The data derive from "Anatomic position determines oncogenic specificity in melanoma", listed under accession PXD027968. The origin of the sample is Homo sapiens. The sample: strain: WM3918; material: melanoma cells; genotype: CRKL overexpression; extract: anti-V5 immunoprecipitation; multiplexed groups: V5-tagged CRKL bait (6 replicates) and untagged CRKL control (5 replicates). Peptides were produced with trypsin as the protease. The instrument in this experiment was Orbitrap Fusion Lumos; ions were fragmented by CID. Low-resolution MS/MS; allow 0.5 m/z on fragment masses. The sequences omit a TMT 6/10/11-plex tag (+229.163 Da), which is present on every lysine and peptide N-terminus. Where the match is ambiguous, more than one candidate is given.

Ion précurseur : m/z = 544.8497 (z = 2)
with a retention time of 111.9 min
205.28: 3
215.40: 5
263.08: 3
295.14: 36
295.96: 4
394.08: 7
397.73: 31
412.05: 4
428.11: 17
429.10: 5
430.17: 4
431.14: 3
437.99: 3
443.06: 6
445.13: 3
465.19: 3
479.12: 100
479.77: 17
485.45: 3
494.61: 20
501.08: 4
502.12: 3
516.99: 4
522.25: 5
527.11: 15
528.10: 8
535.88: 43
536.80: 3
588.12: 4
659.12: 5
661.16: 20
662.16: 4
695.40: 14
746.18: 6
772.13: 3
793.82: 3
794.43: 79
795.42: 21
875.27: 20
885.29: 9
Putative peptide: VVPGIVYL
Chance of being right: 0.40
Peak annotations: 794.43 b6, 535.88 prec-H2O 2+, 295.14 y2, 795.42 b6 M+1, 661.16 y6, 428.11 b2, 695.40 b5, 394.08 y3, 429.10 b2 M+1, 662.16 y6 M+1